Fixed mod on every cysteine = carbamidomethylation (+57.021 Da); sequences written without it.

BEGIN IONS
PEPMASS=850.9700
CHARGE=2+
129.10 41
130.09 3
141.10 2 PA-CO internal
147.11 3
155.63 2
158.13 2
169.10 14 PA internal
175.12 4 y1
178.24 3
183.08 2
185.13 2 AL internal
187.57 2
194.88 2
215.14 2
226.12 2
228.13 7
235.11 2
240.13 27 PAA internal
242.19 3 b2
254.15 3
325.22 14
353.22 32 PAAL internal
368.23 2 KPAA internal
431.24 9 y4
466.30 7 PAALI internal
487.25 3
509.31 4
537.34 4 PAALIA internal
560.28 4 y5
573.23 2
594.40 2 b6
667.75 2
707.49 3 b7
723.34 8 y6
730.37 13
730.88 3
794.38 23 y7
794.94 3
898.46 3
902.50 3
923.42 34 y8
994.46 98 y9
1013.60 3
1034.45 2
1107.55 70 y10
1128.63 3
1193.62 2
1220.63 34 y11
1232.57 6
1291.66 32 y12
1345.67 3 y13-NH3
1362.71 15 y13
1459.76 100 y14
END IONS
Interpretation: IKPAALIAEAYEAGQR, probability 99%
PTMs: none; Matched intensity: 79%; Cleavages seen: 12 of 15; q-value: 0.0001; Source protein: Pyridoxal phosphate homeostasis protein (LOC113494698, A0A7E5VKU6); Location: 45-60; Taxon: Trichoplusia ni; Residues the ladder does not order: I1-K2, A13-Q15

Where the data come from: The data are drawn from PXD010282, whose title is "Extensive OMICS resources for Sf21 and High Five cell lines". Organisms in this study: Spodoptera frugiperda and Trichoplusia ni. Recorded for this sample: strain: High Five; material: cells; extract: tryptic peptides, high pH reversed-phase prefractionated; method: MaxQuant Andromeda peak list, HCD FTMS. Digest: trypsin. These are deconvoluted peaks, so an ion of higher charge, the precursor included, can appear at its 1+ m/z.